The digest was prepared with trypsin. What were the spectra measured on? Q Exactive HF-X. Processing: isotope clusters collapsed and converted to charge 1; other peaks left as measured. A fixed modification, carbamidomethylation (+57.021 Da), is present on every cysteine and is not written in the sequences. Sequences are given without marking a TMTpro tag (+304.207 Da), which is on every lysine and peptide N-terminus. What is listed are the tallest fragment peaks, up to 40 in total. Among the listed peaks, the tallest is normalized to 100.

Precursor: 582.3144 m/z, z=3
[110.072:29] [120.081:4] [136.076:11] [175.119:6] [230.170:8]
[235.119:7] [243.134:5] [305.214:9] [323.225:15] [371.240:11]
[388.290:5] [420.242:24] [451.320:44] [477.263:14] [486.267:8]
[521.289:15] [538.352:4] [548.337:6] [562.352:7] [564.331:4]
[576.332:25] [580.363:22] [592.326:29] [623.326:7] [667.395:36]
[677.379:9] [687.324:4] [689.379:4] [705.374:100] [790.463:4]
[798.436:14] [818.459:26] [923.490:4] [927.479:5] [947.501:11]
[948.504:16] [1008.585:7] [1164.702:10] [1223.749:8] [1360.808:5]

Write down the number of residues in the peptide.
10 residues long.

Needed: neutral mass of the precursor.
(m/z − 1.00728) × 3 = 1743.921 Da.

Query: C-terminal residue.
K (lysine).

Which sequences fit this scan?
N[+0.9840]GVEIEMSEK (confidence 0.99)

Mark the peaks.
| m/z | ion |
|---|---|
| 243.134 | internal EI |
| 305.214 | whole tag |
| 420.242 | b1 |
| 451.320 | y1 |
| 477.263 | b2 |
| 548.337 | a3 |
| 562.352 | y2-H2O |
| 576.332 | b3 |
| 580.363 | y2 |
| 667.395 | y3 |
| 677.379 | a4 |
| 705.374 | b4 |
| 790.463 | a5 |
| 798.436 | y4 |
| 818.459 | b5 |
| 927.479 | y5 |
| 947.501 | b6 |

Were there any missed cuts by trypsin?
None.